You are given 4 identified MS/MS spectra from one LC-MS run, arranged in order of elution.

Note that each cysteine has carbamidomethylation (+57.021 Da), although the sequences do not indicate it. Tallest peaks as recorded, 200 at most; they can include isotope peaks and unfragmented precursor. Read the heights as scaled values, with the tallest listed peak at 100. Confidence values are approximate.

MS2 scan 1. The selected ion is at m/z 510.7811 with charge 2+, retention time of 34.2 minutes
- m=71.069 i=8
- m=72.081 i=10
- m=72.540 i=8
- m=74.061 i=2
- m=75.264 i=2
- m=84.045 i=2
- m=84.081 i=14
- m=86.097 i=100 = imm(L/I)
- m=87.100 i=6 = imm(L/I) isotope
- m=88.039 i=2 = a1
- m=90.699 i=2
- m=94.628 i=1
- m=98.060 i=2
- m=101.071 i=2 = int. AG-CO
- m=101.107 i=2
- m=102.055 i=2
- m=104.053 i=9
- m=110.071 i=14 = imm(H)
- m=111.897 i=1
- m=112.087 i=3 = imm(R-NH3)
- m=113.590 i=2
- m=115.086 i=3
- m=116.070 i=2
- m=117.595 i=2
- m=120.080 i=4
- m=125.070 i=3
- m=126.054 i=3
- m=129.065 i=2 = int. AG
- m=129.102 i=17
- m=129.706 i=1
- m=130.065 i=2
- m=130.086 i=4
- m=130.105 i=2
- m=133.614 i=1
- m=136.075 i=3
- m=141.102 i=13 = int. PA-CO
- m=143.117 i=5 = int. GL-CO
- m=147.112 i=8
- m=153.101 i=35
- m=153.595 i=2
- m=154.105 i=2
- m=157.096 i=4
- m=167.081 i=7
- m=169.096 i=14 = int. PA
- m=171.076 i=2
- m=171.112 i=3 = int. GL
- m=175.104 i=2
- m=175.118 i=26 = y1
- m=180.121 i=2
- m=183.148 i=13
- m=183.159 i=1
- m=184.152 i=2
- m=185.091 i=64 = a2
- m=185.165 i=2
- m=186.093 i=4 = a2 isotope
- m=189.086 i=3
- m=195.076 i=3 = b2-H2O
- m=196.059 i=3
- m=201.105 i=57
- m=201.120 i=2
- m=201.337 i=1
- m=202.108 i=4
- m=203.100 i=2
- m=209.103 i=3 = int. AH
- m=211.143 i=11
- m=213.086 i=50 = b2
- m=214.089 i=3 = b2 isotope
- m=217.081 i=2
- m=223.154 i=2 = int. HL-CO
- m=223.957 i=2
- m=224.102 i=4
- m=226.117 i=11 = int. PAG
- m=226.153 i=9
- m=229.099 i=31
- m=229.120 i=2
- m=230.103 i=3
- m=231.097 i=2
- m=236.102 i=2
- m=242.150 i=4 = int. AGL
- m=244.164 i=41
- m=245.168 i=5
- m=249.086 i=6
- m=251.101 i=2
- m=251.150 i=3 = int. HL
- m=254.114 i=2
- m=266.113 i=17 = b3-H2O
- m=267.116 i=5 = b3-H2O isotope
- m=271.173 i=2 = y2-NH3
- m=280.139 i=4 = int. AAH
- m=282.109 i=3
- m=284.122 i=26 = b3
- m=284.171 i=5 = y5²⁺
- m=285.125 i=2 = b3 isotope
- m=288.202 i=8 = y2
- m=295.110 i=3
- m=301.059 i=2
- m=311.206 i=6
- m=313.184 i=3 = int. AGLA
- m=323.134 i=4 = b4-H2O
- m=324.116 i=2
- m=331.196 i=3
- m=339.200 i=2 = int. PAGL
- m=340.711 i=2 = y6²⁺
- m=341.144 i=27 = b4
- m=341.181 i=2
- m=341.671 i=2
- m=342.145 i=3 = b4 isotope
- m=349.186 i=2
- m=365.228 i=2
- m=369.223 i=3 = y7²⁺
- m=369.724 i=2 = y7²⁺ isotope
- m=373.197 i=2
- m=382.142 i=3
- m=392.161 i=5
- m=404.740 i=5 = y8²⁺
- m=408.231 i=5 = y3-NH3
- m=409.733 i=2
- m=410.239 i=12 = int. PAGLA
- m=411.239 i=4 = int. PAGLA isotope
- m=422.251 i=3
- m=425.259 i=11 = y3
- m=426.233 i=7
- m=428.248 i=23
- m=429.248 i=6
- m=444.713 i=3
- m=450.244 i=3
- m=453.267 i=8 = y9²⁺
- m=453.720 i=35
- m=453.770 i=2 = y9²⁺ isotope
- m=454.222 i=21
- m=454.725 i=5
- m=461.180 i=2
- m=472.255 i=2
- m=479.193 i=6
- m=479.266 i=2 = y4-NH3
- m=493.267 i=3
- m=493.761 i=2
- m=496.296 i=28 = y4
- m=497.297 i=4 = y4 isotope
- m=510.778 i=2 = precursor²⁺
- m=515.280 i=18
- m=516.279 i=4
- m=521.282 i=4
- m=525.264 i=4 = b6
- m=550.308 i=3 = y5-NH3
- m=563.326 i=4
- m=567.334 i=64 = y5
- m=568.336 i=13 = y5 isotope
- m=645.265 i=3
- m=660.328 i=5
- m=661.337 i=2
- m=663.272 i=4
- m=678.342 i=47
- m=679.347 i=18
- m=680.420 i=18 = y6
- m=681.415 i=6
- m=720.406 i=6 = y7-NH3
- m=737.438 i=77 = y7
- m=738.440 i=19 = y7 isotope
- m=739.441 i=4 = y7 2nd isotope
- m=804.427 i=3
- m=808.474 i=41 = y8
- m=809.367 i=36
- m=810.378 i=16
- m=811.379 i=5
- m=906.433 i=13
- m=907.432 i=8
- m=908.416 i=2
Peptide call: DPAGLAAHLR - 99%
Another precursor seems to contribute: IPMYSPSPK [z=2] - y1 147.112, b2 211.143, y2 244.164, y3 331.196, y4 428.248, y5 515.280, y6 678.342, y8 906.433

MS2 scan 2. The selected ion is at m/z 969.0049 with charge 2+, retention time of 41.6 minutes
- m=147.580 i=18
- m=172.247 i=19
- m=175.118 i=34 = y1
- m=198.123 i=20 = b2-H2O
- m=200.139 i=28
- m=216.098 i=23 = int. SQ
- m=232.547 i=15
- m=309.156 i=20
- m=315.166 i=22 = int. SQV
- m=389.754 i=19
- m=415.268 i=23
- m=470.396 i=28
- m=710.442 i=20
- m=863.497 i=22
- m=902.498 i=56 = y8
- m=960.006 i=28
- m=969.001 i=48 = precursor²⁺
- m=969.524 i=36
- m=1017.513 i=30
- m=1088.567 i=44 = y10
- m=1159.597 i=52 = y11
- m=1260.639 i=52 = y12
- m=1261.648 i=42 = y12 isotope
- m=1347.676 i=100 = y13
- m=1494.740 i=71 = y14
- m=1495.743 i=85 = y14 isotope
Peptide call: KSQVFSTAADNQTAVTIR - 90%

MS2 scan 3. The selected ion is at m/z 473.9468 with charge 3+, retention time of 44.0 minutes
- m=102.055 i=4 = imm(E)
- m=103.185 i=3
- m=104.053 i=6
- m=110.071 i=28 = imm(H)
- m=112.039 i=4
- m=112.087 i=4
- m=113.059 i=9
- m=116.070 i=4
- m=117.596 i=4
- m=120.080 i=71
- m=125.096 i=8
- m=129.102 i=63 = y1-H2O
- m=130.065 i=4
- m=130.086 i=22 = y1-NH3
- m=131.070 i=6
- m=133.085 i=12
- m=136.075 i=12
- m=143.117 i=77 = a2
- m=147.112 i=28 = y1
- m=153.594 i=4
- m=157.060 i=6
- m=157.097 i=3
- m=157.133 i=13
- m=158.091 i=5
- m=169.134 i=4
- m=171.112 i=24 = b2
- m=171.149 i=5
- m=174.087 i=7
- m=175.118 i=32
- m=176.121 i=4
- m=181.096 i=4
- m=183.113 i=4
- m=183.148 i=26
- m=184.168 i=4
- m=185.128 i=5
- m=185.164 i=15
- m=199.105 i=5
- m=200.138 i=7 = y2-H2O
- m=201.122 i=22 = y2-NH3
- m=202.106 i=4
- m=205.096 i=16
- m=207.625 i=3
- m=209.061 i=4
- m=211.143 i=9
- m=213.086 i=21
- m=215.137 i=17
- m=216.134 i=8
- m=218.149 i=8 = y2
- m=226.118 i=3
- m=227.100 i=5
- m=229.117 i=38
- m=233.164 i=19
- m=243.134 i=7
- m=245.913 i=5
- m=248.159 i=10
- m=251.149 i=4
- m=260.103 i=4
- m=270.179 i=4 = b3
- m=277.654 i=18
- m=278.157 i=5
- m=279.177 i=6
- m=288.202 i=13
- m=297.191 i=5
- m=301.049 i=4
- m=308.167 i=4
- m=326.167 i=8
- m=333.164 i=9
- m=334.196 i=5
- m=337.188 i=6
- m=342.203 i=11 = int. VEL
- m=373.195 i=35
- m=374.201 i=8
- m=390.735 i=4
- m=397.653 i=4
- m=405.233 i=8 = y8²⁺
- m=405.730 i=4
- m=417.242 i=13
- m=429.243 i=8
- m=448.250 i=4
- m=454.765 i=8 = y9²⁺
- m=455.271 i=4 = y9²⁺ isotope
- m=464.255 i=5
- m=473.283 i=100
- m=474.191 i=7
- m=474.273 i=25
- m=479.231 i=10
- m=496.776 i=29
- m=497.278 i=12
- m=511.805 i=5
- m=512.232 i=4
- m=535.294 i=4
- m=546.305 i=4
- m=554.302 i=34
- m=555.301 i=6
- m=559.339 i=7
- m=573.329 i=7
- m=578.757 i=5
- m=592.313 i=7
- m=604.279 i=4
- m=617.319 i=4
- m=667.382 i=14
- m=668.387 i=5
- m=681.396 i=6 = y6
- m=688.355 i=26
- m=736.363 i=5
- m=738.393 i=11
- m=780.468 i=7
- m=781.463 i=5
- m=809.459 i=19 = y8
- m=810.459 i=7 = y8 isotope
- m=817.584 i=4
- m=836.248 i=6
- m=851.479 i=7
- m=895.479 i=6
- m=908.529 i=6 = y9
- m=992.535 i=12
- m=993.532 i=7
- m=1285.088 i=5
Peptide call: AVVELVGAHNVIAK - 99%
Another precursor seems to contribute: NSKVPDIIHELR [z=3] - y1 175.118, y2 288.202, y3 417.242, b4 429.243, y4 554.302, y5 667.382, y6 780.468

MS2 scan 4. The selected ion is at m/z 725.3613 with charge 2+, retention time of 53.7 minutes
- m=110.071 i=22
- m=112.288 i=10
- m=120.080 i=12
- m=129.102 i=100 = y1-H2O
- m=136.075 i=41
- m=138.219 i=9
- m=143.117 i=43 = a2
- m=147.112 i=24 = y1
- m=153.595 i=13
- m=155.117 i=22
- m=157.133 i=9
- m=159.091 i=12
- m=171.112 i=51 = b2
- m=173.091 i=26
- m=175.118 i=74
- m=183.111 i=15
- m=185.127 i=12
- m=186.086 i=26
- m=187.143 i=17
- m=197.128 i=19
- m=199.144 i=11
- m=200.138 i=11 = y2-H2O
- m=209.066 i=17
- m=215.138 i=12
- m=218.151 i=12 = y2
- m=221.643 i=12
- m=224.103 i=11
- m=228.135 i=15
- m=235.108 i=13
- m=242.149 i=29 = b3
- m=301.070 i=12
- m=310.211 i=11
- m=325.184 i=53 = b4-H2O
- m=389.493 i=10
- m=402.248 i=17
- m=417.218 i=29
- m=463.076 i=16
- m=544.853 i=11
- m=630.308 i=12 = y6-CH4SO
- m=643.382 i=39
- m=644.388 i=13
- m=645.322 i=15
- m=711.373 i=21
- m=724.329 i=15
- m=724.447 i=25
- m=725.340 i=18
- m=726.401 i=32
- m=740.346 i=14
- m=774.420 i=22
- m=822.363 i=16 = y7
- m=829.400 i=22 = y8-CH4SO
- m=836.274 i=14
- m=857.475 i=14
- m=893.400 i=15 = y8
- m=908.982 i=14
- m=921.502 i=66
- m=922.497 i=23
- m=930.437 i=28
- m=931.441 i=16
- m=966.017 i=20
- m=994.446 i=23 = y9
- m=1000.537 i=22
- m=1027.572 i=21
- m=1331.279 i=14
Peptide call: GLATITAQVM[Oxidation]DDAK - 99%

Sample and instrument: The sample was prepared from Nitrospira moscoviensis. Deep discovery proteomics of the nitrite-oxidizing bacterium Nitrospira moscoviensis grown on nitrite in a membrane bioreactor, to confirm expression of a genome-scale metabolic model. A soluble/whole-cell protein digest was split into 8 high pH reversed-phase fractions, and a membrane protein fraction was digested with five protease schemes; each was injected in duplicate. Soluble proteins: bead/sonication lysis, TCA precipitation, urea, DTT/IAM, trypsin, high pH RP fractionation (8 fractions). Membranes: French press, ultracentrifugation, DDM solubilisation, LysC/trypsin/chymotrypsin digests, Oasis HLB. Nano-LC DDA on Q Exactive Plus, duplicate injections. Recorded for this sample: run type: fraction series; strain: M-1; genome: NZ_CP011801.1; material: cells; medium: NOB mineral salts medium with nitrite; setting: membrane bioreactor, steady state; extract: soluble protein fraction, high pH reversed-phase fractionated; fraction: high pH fraction 4. The proteins had been digested by trypsin.